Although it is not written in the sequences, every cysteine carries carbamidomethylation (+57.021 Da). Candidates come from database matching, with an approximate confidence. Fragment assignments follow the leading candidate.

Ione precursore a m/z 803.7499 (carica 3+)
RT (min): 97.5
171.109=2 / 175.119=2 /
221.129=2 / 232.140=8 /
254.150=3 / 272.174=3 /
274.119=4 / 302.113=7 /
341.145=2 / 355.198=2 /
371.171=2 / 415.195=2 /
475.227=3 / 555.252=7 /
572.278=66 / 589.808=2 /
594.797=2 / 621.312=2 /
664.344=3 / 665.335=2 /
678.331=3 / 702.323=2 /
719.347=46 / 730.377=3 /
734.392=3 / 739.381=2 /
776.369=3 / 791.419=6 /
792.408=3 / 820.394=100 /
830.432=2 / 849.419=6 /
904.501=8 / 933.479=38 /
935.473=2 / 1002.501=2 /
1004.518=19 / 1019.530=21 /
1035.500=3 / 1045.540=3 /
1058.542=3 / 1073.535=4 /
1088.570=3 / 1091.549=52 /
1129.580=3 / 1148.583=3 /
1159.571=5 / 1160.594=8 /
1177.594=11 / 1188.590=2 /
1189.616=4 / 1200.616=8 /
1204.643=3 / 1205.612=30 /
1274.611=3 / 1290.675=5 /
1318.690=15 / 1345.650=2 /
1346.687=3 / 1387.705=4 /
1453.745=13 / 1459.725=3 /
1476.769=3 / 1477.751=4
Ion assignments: y1 = 175.12 | y2 = 232.14 | y4 = 475.23 | y5 = 572.28 | y6 = 719.35 | y7 = 820.39 | y8 = 933.48 | y9 = 1004.52 | y10 = 1091.55 | y11 = 1204.64 | b7 = 678.33 | b8 = 791.42 | b9 = 904.50 | b10 = 1019.53 | b11 = 1205.61 | b12 = 1318.69 | b14 = 1476.77 | y5-NH3 = 555.25 | y6-NH3 = 702.32 | y10-H2O = 1073.54 | b10-NH3 = 1002.50 | b11-NH3 = 1188.59 | b11-NH3^2 = 594.80 | b13-H2O = 1387.71 | b14-NH3 = 1459.73 | b14-NH3^2 = 730.38 | int(DW-CO) = 274.12 | int(DW) = 302.11 | int(PNE) = 341.15 | int(LDW) = 415.20
Peptide call: GLGQGQHILDWLSAITFPNEGR
Estimated confidence: 99%
Alternative assignments: -
Modified residues: none
Monoisotopic mass: 2408.2237 Da
Precursor error: +1.7 ppm
Explained intensity: 79%
Cleavages seen: 14 of 21
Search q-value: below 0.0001
Source protein: Guanine deaminase (SMACR_08917, A0A8S8ZJU9)
Observed mass: 2408.228 Da
Probably co-isolated: LSPLVDELSLYDVVNTPGVAADLSHISSTAK (4+, m/z 803.67): y8 = 830.43 | y10 = 1058.54 | y11 = 1129.58 | y12 = 1200.62

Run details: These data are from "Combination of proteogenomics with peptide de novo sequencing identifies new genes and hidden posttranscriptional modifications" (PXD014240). The sample derives from Sordaria macrospora. Conditions of this sample: strain: R19027 (wild type); genotype: wild type; genome: PRJNA391581; material: mycelium; time: 7 days; medium: BMM liquid medium; method: trypsin digestion, pH 8. Cleavage enzyme: trypsin.